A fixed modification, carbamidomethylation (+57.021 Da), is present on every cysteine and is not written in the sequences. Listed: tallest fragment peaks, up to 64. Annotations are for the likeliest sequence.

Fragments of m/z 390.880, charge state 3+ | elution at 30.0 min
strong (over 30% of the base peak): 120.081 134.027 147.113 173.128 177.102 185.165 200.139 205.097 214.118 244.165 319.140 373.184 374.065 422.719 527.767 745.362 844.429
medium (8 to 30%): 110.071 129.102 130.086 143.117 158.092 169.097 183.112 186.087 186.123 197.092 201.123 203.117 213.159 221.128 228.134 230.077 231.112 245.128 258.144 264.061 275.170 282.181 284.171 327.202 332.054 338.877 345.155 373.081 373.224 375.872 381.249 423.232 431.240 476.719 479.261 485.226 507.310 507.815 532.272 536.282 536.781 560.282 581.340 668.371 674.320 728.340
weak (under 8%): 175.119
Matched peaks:
110.071 H immonium
120.081 F immonium
129.102 y1-H2O
130.086 y1-NH3
147.113 y1
186.123 a2
197.092 b2-NH3
214.118 b2
284.171 y2
327.202 b3
373.184 y6++
422.719 y7++
431.240 y3
479.261 y8++
527.767 y9-NH3++
536.282 y9++
536.781 y9++ 13C
560.282 y4
674.320 y5
728.340 y6-NH3
745.362 y6
844.429 y7
Leading candidate: VNLVANEFHK [99%]
PTMs: none
Elemental formula: C53H83N15O15
Share of listed intensity explained: 42%
Bond coverage: 9 of 9
Precursor neutral mass: 1169.618 Da
Residues the ladder does not order: none

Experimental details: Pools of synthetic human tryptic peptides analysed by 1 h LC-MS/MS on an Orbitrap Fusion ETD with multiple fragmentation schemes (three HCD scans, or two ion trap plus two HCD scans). Sample details: run type: standard. Fragmentation method: HCD. The peptides are synthetic standards.